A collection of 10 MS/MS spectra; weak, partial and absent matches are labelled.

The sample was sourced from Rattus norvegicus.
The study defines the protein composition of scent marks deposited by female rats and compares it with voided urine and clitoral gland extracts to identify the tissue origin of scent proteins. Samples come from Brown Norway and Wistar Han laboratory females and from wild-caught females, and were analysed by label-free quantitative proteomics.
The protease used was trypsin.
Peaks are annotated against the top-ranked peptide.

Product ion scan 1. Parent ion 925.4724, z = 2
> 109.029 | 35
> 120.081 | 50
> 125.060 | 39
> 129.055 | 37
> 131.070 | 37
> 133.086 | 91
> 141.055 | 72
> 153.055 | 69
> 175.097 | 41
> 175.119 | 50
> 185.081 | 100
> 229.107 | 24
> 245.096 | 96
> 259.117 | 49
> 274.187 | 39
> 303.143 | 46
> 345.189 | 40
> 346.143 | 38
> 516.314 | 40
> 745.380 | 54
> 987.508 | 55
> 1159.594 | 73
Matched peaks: 120.081 [immonium F] | 175.119 [y1] | 274.187 [y2] | 346.143 [int(PM(+15.99)T)] | 516.314 [y4] | 745.380 [y7] | 987.508 [y9] | 1159.594 [y11]
Call: VFPM(+15.99)TVTALEGGDLEVR 0.65 / VFP(+15.99)MTVTALEGGDLEVR 0.20

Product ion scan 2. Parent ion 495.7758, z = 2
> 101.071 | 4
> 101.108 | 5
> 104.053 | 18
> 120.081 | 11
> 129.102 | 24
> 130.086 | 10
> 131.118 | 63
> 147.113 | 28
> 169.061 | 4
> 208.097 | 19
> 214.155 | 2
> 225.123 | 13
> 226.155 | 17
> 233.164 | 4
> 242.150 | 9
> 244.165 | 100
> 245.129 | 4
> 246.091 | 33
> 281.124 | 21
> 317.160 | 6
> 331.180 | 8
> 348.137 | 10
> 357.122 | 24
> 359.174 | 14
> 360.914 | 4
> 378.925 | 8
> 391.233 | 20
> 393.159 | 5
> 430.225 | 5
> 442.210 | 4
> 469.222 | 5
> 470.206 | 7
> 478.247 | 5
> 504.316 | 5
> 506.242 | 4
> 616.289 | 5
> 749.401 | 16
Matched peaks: 101.071 [immonium Q] | 101.108 [immonium K] | 104.053 [immonium M] | 120.081 [immonium F] | 129.102 [y1-H2O] | 130.086 [y1-NH3] | 147.113 [y1] | 214.155 [a2] | 225.123 [b2-NH3] | 226.155 [y2-H2O] | 242.150 [b2] | 244.165 [y2] | 245.129 [int(FP)] | 246.091 [int(GGM)] | 359.174 [int(GGML)] | 391.233 [y3] | 469.222 [b5-H2O] | 470.206 [b5-NH3] | 504.316 [y4] | 749.401 [y7]
Call: LQGGMLFPK 0.99
Formula: C46H75N11O11S
Error: +0.2 ppm
Intensity explained: 64%

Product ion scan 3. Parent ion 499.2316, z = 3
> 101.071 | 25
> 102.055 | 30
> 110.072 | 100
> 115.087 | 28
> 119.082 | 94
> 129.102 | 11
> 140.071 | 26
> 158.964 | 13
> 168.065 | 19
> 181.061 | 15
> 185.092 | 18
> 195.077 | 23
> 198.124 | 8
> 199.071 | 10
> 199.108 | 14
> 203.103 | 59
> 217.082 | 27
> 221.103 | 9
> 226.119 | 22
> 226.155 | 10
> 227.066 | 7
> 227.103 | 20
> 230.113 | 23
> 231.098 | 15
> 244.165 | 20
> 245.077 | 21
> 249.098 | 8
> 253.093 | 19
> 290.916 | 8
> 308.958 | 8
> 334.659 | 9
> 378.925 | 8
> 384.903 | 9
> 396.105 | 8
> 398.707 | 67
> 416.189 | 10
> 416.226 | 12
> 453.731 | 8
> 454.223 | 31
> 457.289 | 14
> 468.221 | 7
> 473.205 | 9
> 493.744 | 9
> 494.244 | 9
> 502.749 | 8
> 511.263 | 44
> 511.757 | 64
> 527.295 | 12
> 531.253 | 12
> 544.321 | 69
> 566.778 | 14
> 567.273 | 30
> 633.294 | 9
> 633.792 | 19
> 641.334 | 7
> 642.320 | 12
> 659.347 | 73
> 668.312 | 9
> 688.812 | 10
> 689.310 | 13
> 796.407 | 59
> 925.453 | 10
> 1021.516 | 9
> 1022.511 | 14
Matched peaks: 101.071 [immonium Q] | 102.055 [immonium E] | 110.072 [immonium H] | 129.102 [y1-H2O] | 199.108 [int(EP-CO)] | 217.082 [int(DE-CO)] | 226.155 [y2-H2O] | 227.066 [int(DE-H2O)] | 227.103 [int(EP)] | 230.113 [b2] | 244.165 [y2] | 245.077 [int(DE)] | 253.093 [int(HD)] | 398.707 [y7(2+)] | 416.189 [int(DSGR)] | 454.223 [y8-H2O(2+)] | 457.289 [y4] | 502.749 [y9-H2O(2+)] | 511.757 [y9(2+)] | 527.295 [y5-NH3] | 544.321 [y5] | 567.273 [y10-H2O(2+)] | 633.792 [y11(2+)] | 641.334 [y6-H2O] | 642.320 [y6-NH3] | 659.347 [y6] | 688.812 [y12-H2O(2+)] | 689.310 [y12-NH3(2+)] | 796.407 [y7] | 925.453 [y8] | 1022.511 [y9]
Call: TQDEPQ(+0.98)HDSGRPK 0.80 / TQ(+0.98)DEPQHDSGRPK 0.15

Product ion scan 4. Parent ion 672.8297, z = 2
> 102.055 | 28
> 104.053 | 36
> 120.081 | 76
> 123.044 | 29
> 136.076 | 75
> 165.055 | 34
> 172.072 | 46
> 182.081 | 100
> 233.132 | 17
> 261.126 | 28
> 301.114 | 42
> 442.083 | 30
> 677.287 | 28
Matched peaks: 102.055 [immonium E] | 104.053 [immonium M] | 120.081 [immonium F] | 136.076 [immonium Y] | 172.072 [b2] | 182.081 [y1] | 233.132 [int(LM(+15.99)-CO)] | 261.126 [int(LM(+15.99))] | 301.114 [b3] | 677.287 [b6]
Call: NGETFQLM(+15.99)LLY 0.75

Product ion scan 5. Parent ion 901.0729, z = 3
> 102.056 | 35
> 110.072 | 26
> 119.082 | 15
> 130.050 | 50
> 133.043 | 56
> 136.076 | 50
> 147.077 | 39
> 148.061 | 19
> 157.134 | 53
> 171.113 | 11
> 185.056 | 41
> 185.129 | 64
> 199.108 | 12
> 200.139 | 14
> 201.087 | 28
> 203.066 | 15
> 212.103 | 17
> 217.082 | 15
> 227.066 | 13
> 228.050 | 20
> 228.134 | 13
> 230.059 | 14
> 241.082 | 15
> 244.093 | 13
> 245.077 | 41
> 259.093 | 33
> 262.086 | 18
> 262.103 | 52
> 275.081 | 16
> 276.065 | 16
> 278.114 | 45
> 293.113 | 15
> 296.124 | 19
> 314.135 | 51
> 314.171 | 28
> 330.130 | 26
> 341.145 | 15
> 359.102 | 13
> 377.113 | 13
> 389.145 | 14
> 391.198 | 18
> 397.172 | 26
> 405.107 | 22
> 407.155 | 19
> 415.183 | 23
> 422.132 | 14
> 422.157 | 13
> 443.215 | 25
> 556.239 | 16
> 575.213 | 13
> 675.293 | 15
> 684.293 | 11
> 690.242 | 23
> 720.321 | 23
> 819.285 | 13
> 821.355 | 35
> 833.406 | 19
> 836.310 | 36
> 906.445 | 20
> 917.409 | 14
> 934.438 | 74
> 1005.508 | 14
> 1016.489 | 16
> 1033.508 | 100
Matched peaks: 102.056 [immonium E] | 110.072 [immonium H] | 130.050 [y1-NH3] | 133.043 [immonium C(cam)] | 136.076 [immonium Y] | 147.077 [y1] | 157.134 [a2] | 185.129 [b2] | 244.093 [y2-H2O] | 245.077 [y2-NH3] | 262.103 [y2] | 296.124 [int(PTD-H2O)] | 314.135 [int(PTD)] | 314.171 [b3] | 330.130 [int(AEE)] | 341.145 [int(PNE)] | 359.102 [int(DTC(+57.02)-H2O)] | 377.113 [int(DTC(+57.02))] | 389.145 [int(EYN-H2O)] | 391.198 [int(YNI)] | 405.107 [y3-NH3] | 407.155 [int(EYN)] | 415.183 [int(PTDT)] | 422.132 [y3] | 422.157 [int(EEY)] | 443.215 [b4] | 556.239 [int(PNENT)] | 575.213 [int(PTDTC(+57.02))] | 684.293 [int(PNENTQ)] | 690.242 [int(PTDTC(+57.02)N(+0.98))] | 720.321 [b6] | 819.285 [y7-NH3] | 833.406 [b7] | 836.310 [y7]
Call: LAEEYNIPNENTQHLVPTDTC(+57.02)N(+0.98)Q 0.50 / LAEEYNIPNENTQHLVPTDTC(+57.02)NQ(+0.98) 0.40

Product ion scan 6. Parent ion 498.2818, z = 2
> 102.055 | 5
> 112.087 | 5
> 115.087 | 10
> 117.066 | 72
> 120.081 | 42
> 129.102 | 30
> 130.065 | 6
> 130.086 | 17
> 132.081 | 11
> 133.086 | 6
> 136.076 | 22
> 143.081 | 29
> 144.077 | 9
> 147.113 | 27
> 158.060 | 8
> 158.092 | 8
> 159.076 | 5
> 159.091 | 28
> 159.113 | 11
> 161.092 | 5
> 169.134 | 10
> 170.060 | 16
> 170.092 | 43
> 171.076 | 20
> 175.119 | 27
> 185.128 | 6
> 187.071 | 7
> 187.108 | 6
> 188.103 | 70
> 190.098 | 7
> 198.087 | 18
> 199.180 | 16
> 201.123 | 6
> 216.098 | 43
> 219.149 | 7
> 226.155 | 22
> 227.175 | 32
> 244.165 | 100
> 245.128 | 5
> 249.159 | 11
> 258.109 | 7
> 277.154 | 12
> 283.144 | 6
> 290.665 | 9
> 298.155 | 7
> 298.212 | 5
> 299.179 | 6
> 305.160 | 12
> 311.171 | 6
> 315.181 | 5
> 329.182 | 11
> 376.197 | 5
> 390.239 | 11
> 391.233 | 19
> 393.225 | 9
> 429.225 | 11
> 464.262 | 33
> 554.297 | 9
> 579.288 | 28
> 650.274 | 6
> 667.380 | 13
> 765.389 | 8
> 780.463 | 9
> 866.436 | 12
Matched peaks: 117.066 [a1] | 120.081 [immonium F] | 129.102 [y1-H2O] | 130.086 [y1-NH3] | 136.076 [immonium Y] | 147.113 [y1] | 185.128 [int(AI)] | 188.103 [a2] | 198.087 [b2-H2O] | 199.180 [int(IL-CO)] | 216.098 [b2] | 226.155 [y2-H2O] | 227.175 [int(IL)] | 244.165 [y2] | 245.128 [int(FP)] | 249.159 [int(LY-CO)] | 277.154 [int(LY)] | 298.212 [int(AIL)] | 311.171 [b3-H2O] | 329.182 [b3] | 390.239 [int(ILY)] | 391.233 [y3] | 554.297 [y4] | 667.380 [y5] | 780.463 [y6]
Call: (+57.02)-SAILYFPK 0.70

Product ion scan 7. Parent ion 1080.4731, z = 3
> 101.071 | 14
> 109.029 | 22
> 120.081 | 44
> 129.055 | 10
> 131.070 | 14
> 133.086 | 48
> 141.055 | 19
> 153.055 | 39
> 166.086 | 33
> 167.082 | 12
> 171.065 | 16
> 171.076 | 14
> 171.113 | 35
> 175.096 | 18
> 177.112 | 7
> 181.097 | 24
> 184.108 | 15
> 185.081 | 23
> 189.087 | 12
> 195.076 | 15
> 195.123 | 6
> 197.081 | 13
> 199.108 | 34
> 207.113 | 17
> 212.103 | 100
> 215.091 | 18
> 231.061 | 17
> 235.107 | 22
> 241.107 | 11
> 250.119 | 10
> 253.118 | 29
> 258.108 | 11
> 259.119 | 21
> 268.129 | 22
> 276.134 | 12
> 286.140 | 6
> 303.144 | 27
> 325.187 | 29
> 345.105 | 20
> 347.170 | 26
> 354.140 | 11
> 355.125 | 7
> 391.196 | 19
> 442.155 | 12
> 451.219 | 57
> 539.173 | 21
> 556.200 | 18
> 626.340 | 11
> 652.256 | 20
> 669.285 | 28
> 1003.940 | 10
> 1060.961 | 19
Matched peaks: 101.071 [immonium Q] | 120.081 [immonium F] | 166.086 [y1] | 231.061 [b2] | 235.107 [y2-H2O] | 253.118 [y2] | 268.129 [int(PTS-H2O)] | 286.140 [int(PTS)] | 325.187 [int(PNL)] | 345.105 [b3] | 442.155 [b4] | 451.219 [y4] | 539.173 [b5-NH3] | 556.200 [b5] | 626.340 [int(PPFQR)] | 652.256 [b6-NH3] | 669.285 [b6]
Call: DDNPNLPPFQRPEAEAMC(+57.02)TSFQENPTSF 0.90
Formula: C139H203N37O49S2
Error: +0.1 ppm
Intensity explained: 36%

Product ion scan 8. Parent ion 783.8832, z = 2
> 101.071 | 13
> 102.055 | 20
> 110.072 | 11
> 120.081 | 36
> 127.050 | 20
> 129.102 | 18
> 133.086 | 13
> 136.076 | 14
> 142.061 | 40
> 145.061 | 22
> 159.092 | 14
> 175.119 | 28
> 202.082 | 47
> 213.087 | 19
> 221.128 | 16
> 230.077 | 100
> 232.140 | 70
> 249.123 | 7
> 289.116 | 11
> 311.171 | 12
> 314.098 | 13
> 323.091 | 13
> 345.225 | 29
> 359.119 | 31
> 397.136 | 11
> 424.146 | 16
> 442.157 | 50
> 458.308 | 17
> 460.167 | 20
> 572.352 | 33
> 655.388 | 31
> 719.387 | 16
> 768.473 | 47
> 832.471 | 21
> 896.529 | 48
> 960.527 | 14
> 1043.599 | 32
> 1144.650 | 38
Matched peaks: 101.071 [immonium Q] | 102.055 [immonium E] | 120.081 [immonium F] | 145.061 [a1] | 175.119 [y1] | 202.082 [a2] | 221.128 [int(TF-CO)] | 230.077 [b2] | 232.140 [y2] | 249.123 [int(TF)] | 345.225 [y3] | 359.119 [b3] | 442.157 [b4-H2O] | 458.308 [y4] | 460.167 [b4] | 572.352 [y5] | 655.388 [y6-CH4SO] | 719.387 [y6] | 768.473 [y7-CH4SO] | 832.471 [y7] | 896.529 [y8-CH4SO] | 960.527 [y8] | 1043.599 [y9-CH4SO] | 1144.650 [y10-CH4SO]
Call: (+57.02)-DGETFQLM(+15.99)NLLGR 0.70

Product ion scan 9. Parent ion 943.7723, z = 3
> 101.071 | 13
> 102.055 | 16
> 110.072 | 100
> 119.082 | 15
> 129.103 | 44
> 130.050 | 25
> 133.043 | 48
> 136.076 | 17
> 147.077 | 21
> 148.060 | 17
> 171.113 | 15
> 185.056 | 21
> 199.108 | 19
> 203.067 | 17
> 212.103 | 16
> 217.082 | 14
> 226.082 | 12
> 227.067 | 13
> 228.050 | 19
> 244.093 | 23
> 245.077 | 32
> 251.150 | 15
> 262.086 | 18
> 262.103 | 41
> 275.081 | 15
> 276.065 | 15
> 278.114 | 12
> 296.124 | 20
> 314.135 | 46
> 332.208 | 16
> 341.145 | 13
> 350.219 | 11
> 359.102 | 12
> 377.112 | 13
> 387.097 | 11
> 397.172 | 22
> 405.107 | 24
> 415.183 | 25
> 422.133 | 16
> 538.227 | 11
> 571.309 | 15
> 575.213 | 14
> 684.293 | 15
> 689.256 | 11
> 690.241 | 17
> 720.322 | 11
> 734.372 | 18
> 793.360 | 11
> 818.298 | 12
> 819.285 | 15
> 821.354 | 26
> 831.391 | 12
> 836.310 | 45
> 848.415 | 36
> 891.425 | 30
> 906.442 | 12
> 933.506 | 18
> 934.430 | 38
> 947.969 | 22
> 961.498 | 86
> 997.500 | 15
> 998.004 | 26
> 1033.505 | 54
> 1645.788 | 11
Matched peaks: 101.071 [immonium Q] | 102.055 [immonium E] | 110.072 [immonium H] | 130.050 [y1-NH3] | 133.043 [immonium C(cam)] | 136.076 [immonium Y] | 147.077 [y1] | 171.113 [int(PT-CO)] | 199.108 [int(PT)] | 212.103 [int(PN)] | 217.082 [int(TD)] | 244.093 [y2-H2O] | 245.077 [y2-NH3] | 251.150 [int(HL)] | 262.086 [int(TC(+57.02))] | 262.103 [y2] | 276.065 [int(C(+57.02)N(+0.98))] | 278.114 [int(YN)] | 296.124 [int(PTD-H2O)] | 314.135 [int(PTD)] | 341.145 [int(PNE)] | 350.219 [int(HLV)] | 359.102 [int(DTC(+57.02)-H2O)] | 377.112 [int(DTC(+57.02))] | 405.107 [y3-NH3] | 415.183 [int(PTDT)] | 422.133 [y3] | 571.309 [b5] | 575.213 [int(PTDTC(+57.02))] | 684.293 [int(PNENTQ)] | 690.241 [int(PTDTC(+57.02)N(+0.98))] | 734.372 [b6] | 818.298 [y7-H2O] | 819.285 [y7-NH3] | 831.391 [b7-NH3] | 836.310 [y7] | 848.415 [b7] | 891.425 [b15(2+)] | 933.506 [a8] | 947.969 [b16(2+)] | 961.498 [b8] | 997.500 [b17(2+)] | 998.004 [b17(2+) iso1]
Call: KLAEEYNIPNENTQHLVPTDTC(+57.02)N(+0.98)Q 0.60 / KLAEEYNIPNENTQHLVPTDTC(+57.02)NQ(+0.98) 0.30

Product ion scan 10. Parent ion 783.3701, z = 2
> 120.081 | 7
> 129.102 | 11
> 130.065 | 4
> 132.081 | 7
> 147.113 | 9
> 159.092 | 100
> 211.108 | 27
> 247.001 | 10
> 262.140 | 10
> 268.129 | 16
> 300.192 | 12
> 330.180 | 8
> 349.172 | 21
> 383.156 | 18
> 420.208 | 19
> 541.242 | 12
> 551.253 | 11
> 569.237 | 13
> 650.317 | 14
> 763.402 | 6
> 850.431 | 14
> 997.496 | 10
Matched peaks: 120.081 [immonium F] | 129.102 [y1-H2O] | 147.113 [y1] | 159.092 [immonium W] | 211.108 [b2] | 262.140 [y2] | 268.129 [b3] | 300.192 [int(SIV)] | 349.172 [y3] | 383.156 [b4] | 420.208 [y4] | 541.242 [a5] | 551.253 [y5] | 569.237 [b5] | 650.317 [y6] | 763.402 [y7] | 850.431 [y8] | 997.496 [y9]
Call: LN(-17.03)GDWFSIVMASDK 0.75